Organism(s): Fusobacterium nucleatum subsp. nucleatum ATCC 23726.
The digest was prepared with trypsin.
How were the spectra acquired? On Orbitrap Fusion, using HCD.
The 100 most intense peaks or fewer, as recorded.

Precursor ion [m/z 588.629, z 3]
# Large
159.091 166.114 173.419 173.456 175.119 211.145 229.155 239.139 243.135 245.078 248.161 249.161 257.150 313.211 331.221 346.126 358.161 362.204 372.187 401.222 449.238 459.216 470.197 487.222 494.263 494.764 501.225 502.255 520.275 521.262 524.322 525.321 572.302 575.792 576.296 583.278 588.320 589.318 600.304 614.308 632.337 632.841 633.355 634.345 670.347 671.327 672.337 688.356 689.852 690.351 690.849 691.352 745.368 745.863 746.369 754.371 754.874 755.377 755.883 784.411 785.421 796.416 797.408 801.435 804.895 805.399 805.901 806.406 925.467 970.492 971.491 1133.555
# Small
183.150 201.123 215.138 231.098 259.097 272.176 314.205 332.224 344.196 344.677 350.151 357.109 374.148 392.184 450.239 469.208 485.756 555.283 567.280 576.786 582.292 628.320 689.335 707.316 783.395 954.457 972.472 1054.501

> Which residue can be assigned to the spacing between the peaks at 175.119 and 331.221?
That is a gap of 156.102, so it matches arginine (R) (residue mass 156.101).

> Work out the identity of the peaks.
159.091 -> imm W; 166.114 -> y2^2; 175.119 -> y1; 229.155 -> a2; 231.098 -> int TE; 239.139 -> b2-18; 245.078 -> int ED; 257.150 -> b2; 313.211 -> y2-18; 331.221 -> y2; 332.224 -> y2 M+1; 344.677 -> y6^2; 346.126 -> int TED; 350.151 -> int YW; 358.161 -> int EDL; 392.184 -> int DLY; 401.222 -> y7^2; 485.756 -> y8-17^2; 494.263 -> y8^2; 494.764 -> y8^2 M+1; 501.225 -> b4; 567.280 -> y9-17^2; 575.792 -> y9^2; 576.296 -> y9^2 M+1; 614.308 -> b5; 632.337 -> y10^2; 632.841 -> y10^2 M+1; 670.347 -> y6-18; 671.327 -> y6-17; 688.356 -> y6; 689.852 -> y11^2; 690.351 -> y11^2 M+1; 690.849 -> y11^2 M+2; 691.352 -> y11^2 M+3; 745.368 -> y12-18^2; 745.863 -> y12-18^2 M+1; 746.369 -> y12-18^2 M+2; 754.371 -> y12^2; 754.874 -> y12^2 M+1; 755.377 -> y12^2 M+2; 755.883 -> y12^2 M+3; 784.411 -> y7-17; 785.421 -> y7-17 M+1; 801.435 -> y7; 804.895 -> y13^2; 805.399 -> y13^2 M+1; 805.901 -> y13^2 M+2; 806.406 -> y13^2 M+3; 970.492 -> y8-17; 971.491 -> y8-17 M+1; 1133.555 -> b9

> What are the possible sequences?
{"[+42.0106]-ITEDLYWIGANDRR": "strong, 85%"}

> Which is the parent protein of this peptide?
Metallo-beta-lactamase domain protein (HMPREF0397_1186, D5RDA1), residues 7 to 20.

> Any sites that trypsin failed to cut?
The number of missed sites is 1: after R13.